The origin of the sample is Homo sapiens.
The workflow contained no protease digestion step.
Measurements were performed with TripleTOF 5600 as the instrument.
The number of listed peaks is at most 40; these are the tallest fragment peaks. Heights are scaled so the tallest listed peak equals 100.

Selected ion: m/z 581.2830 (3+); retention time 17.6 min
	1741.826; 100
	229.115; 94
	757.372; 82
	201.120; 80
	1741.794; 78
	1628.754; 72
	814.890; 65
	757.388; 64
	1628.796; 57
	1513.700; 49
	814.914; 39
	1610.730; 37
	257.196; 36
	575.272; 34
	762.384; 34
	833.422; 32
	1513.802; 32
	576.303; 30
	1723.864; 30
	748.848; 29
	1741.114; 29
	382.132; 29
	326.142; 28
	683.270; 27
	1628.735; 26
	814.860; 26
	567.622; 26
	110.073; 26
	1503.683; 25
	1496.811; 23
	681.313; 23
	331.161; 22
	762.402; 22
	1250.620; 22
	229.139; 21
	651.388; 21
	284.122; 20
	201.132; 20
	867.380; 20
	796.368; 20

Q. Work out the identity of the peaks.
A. 576.30 y5; 762.38 y6 +W; 833.42 y7 +A; 1513.70 y13; 757.37 y13^2+; 1628.75 y14 +D; 814.89 y14^2+; 229.12 b2 +ID; 796.37 b7; 748.85 b13^2+; 1610.73 y14-H2O; 201.12 a2; 575.27 precursor-H2O^3+; 331.16 SKD internal; 382.13 EDH internal; 110.07 Imm-H

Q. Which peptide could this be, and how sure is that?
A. IDSVEDHLAWSKDIN
Estimated confidence: very high

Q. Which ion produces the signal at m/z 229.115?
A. That peak, m/z 229.115, is b2: the first 2 residues (ID), charge 1+.

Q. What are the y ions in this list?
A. y5, y6, y7, y13 and y14.

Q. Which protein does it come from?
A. Peroxiredoxin-6 (PRDX6, P30041), residues 73 to 87.

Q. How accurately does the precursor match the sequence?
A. Calculation gives m/z 581.2846, hence an error of -2.7 ppm.